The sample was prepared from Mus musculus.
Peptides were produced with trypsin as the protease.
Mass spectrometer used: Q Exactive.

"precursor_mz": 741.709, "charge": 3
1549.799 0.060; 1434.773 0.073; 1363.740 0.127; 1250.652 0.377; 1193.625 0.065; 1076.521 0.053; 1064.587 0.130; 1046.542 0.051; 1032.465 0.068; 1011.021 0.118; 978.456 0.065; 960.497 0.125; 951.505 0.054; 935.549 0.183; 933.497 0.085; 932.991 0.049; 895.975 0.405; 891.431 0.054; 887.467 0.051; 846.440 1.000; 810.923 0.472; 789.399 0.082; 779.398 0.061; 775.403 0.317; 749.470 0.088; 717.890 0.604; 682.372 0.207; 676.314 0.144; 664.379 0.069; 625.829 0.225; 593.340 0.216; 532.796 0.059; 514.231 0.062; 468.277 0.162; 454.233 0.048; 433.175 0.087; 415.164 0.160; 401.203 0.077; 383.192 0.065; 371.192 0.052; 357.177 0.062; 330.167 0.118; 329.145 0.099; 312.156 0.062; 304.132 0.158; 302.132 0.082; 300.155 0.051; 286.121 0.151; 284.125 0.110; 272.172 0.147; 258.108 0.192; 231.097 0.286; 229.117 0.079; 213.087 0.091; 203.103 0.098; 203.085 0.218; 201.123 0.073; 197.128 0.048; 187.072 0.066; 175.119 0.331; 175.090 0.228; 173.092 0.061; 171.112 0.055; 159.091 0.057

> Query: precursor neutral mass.
The expression (m/z − 1.00728) × 3 evaluates to 2222.105 Da.

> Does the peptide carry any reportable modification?
Yes, it is modified: dimethylation on K15.

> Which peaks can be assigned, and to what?
175.119 y1; 593.340 y5; 749.470 y6; 935.549 y7; 468.277 y7(2+); 1064.587 y8; 532.796 y8(2+); 1193.625 y9; 1250.652 y10; 625.829 y10(2+); 1363.740 y11; 682.372 y11(2+); 1434.773 y12; 717.890 y12(2+); 1549.799 y13; 775.403 y13(2+); 810.923 y14(2+); 846.440 y15(2+); 895.975 y16(2+); 960.497 y17(2+); 1011.021 y18(2+); 1046.542 y19(2+); 203.085 b2; 304.132 b3; 433.175 b4; 887.467 y16-NH3(2+); 286.121 b3-H2O; 415.164 b4-H2O; 514.231 b5-H2O; 175.090 a2; 171.112 int VA; 173.092 int AT; 187.072 int AD; 201.123 int EV-CO; 203.103 int TE-CO; 213.087 int TE-H2O; 229.117 int EV; 231.097 int TE; 258.108 int AAD; 284.125 int ATE-H2O; 300.155 int EVA; 302.132 int ATE; 312.156 int TEV-H2O; 329.145 int AADA; 330.167 int TEV; 357.177 int VAAD; 371.192 int EVAA; 401.203 int ATEV; 159.091 immonium W

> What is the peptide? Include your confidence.
MATEVAADALGEEWK(me2)GYVVR
How sure: 90%
Alternative assignments: -

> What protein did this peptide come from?
Small ribosomal subunit protein eS6 (Rps6, P62754), residues 32 to 51.

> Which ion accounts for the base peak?
At m/z 846.440 the ion is y15(2+), which denotes the last 15 residues (AADALGEEWKGYVVR), charge 2+.

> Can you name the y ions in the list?
y1, y5, y6, y7, y8, y9, y10, y11, y12, y13, y14, y15, y16, y17, y18 and y19.